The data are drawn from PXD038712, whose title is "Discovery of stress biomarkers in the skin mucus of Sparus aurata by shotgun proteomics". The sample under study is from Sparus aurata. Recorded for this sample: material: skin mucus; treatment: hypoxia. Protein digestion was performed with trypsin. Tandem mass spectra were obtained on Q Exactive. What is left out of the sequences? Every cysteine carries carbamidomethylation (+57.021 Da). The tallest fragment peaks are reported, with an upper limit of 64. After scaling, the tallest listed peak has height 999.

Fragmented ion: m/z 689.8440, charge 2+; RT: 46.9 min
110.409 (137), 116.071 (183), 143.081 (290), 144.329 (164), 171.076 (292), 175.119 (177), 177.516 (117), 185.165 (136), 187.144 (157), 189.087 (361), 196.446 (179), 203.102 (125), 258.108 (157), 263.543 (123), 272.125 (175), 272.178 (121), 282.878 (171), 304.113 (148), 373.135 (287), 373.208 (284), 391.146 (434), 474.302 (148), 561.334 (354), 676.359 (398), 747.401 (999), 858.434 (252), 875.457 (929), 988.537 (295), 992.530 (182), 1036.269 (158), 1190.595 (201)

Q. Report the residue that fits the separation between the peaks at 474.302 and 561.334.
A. Delta = 87.032; match: serine (S) (residue mass 87.032).

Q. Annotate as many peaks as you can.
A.
* 175.119 = y1 +R
* 474.302 = y4 +SVL
* 561.334 = y5 +S
* 676.359 = y6 +D
* 747.401 = y7 +A
* 875.457 = y8 +Q
* 988.537 = y9 +I
* 1190.595 = y11 +SD
* 189.087 = b2 +ST
* 391.146 = b4 +SD
* 858.434 = y8-NH3
* 171.076 = b2-H2O
* 258.108 = b3-H2O
* 373.135 = b4-H2O
* 304.113 = int. TSD

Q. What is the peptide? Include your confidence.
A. STSDIQADSSVLR (near certain, 99%)

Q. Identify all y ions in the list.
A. y1, y4, y5, y6, y7, y8, y9 and y11.